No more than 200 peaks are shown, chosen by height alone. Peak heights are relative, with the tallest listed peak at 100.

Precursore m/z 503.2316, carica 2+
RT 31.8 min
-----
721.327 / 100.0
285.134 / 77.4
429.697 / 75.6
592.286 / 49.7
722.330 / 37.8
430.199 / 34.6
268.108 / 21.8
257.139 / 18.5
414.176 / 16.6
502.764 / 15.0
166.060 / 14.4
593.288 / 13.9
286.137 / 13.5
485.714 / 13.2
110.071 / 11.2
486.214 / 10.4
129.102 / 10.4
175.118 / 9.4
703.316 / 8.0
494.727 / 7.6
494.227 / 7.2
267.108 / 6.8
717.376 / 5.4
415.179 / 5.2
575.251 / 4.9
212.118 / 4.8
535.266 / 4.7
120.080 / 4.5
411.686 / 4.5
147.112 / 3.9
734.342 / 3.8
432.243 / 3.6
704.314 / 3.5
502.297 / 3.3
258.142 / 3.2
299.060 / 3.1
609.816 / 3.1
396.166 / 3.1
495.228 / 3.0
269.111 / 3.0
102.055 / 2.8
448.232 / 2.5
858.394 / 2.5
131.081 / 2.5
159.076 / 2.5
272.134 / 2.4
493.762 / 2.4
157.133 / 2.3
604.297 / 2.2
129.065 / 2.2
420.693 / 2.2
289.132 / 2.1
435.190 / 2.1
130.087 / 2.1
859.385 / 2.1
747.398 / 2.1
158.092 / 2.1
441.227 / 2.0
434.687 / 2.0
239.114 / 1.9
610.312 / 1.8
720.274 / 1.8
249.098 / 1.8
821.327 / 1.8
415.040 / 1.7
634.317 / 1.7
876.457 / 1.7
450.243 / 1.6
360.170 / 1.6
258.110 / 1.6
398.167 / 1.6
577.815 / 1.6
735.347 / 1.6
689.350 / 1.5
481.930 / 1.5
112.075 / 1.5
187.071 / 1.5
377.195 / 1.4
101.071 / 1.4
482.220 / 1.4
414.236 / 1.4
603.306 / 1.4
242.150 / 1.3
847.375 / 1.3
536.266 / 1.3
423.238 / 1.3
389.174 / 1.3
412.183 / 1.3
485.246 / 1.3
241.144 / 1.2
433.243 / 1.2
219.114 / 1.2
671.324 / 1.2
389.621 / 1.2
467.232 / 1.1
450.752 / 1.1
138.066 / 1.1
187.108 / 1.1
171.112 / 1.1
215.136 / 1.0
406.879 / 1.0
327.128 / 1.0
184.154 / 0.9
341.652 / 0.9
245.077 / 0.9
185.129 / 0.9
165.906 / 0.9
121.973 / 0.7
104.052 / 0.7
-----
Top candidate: FHEGSAAMR
Estimated confidence: very strong, 99%
PTMs: none
Cleavages seen: 7 of 8
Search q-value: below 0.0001
Measured neutral mass: 1004.449 Da
Residues the ladder does not order: A7-M8
Marked peaks: 721.33 y7; 285.13 b2; 429.70 y8²⁺; 592.29 y6; 722.33 y7 isotope; 430.20 y8²⁺ isotope; 257.14 a2; 414.18 b3; 593.29 y6 isotope; 286.14 b2 isotope; 110.07 imm. H; 175.12 y1; 703.32 y7-H2O; 494.73 parent-H2O²⁺ isotope; 494.23 parent-H2O²⁺; 267.11 int(HE); 415.18 b3 isotope; 535.27 y5; 120.08 imm. F; 704.31 y7-H2O isotope; 258.14 a2 isotope; 396.17 b3-H2O; 495.23 parent-H2O²⁺ 2nd isotope; 102.06 imm. E; 448.23 y4; 858.39 y8; 131.08 int(SA-CO); 159.08 int(SA); 420.69 y8-H2O²⁺; 289.13 y2-NH3; 158.09 y1-NH3; 239.11 int(HE-CO); 249.10 int(HE-H2O); 360.17 y3-NH3; 187.07 int(EG); 377.20 y3; 536.27 y5 isotope; 341.65 b7-H2O²⁺; 104.05 imm. M

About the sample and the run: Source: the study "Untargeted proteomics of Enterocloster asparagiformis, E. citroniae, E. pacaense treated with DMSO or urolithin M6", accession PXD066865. Sample details: material: cell lysate; treatment: vehicle (DMSO); time: 4 h. Digestion was done with trypsin. Spectrometer: Orbitrap Fusion.